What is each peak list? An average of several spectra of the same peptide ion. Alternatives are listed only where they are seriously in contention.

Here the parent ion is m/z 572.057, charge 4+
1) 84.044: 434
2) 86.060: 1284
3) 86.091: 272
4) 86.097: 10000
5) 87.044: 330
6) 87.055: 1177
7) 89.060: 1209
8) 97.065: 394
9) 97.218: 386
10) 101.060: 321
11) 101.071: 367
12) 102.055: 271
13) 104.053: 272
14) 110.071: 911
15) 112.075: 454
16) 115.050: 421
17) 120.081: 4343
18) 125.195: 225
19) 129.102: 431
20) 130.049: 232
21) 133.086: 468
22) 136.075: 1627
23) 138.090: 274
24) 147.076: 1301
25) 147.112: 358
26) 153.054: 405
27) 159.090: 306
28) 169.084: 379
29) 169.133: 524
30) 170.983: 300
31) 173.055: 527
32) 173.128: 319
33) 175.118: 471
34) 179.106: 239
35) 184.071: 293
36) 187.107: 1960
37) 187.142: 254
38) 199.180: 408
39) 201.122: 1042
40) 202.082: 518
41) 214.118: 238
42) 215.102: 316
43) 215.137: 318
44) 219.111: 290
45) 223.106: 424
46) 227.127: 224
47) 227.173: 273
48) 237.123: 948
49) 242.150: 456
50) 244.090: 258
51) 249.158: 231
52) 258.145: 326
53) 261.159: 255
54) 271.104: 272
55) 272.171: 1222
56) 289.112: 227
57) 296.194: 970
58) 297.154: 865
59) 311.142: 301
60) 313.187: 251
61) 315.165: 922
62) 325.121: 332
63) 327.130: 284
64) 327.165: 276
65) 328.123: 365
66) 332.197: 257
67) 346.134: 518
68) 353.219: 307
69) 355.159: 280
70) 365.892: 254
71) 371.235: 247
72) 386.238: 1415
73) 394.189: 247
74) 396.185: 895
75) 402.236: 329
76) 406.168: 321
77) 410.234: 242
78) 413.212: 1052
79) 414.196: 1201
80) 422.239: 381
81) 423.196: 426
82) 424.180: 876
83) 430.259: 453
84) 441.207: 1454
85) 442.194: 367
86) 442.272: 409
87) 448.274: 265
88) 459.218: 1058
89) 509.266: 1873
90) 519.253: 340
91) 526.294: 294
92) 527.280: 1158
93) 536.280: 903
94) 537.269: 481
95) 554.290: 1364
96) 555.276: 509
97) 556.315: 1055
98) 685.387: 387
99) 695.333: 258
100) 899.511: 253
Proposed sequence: DVFYQPVHPYSIGLLNAVPR - highly likely
Modifications: none | Elemental formula: C108H161N27O28 | Monoisotopic mass: 2284.2004 Da | Share of listed intensity explained: 36% | Bond coverage: 6 of 19
Explained peaks: imm(L/I) = 86.097; imm(F) = 120.081; a2 = 187.107; imm(Y) = 136.075; y2 = 272.171; imm(N) = 87.055; y5 = 556.315; imm(H) = 110.071; y1 = 175.118; imm(Q-NH3) = 84.044; y4 = 442.272; imm(Q) = 101.071; internal SIG = 258.145; b2 = 215.102; y3 = 371.235

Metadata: Species sampled: Escherichia coli. Peptides were fragmented with HCD.